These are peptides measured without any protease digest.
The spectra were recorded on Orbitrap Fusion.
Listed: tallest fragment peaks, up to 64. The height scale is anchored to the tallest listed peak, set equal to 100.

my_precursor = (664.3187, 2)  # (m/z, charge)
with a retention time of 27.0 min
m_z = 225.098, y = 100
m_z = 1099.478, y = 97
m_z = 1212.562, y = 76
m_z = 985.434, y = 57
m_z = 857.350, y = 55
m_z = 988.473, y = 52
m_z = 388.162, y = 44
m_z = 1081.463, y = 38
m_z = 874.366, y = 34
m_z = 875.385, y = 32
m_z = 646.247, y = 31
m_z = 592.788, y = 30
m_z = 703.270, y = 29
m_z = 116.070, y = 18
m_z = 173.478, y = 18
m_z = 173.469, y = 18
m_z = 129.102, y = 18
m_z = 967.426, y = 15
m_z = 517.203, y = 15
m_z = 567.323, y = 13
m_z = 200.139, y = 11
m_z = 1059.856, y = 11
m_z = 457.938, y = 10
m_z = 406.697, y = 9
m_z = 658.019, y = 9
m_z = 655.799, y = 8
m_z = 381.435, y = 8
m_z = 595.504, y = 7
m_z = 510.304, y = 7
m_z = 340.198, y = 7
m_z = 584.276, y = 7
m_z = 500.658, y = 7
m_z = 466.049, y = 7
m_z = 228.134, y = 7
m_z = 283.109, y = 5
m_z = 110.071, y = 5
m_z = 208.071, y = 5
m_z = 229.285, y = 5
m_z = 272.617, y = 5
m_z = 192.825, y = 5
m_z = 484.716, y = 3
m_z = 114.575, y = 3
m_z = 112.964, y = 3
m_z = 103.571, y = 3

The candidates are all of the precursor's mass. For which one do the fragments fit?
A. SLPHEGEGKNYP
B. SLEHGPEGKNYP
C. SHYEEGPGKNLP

It's C: SHYEEGPGKNLP. Matching the b and y ions to the spectrum gives 2 for A, 2 for B and 10 for C.

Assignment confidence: high
Ion assignments:
imm. H 110.071
y1 116.070
int NL-CO 200.139
b2 225.098
int NL 228.134
int GPGK 340.198
b3 388.162
int PGKNL 510.304
b4 517.203
b5 646.247
parent-NH3++ 655.799
b6 703.270
b8 857.350
b9-H2O 967.426
b9 985.434
b10-H2O 1081.463
b10 1099.478
b11 1212.562